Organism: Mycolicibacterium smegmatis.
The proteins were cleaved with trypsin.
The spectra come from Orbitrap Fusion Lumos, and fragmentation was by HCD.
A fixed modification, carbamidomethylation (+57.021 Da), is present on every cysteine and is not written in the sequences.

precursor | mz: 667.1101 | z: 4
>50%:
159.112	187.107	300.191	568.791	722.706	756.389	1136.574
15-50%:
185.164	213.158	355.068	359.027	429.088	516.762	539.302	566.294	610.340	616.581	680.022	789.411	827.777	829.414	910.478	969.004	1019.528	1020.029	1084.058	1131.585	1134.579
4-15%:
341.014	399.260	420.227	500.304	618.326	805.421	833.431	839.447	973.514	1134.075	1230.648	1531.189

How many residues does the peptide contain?
Its length is 27 residues.

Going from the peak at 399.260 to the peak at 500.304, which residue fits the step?
Taking the difference yields 101.044, in agreement with threonine (T), residue mass 101.048.

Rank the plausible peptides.
SVLVTGATGTLGHHVVPEATQAGHAVR, firm

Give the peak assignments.
mz,ion
568.791,y11(2+)
1136.574,y11
300.191,b3
756.389,y23(3+)
722.706,y22(3+)
159.112,a2
187.107,b2
185.164,int VL-CO
1020.029,b21-NH3(2+)
680.022,y20(3+)
969.004,y19(2+)
539.302,y5
1134.579,y23(2+) M+1
610.340,y6
1019.528,y20(2+)
789.411,y24(3+)
1084.058,b23-NH3(2+)
213.158,int VL
910.478,y9
1134.075,y23(2+)
833.431,y16(2+)
500.304,b5
839.447,y8
420.227,y8(2+)
399.260,b4
618.326,y12(2+)

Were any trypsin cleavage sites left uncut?
No site was missed.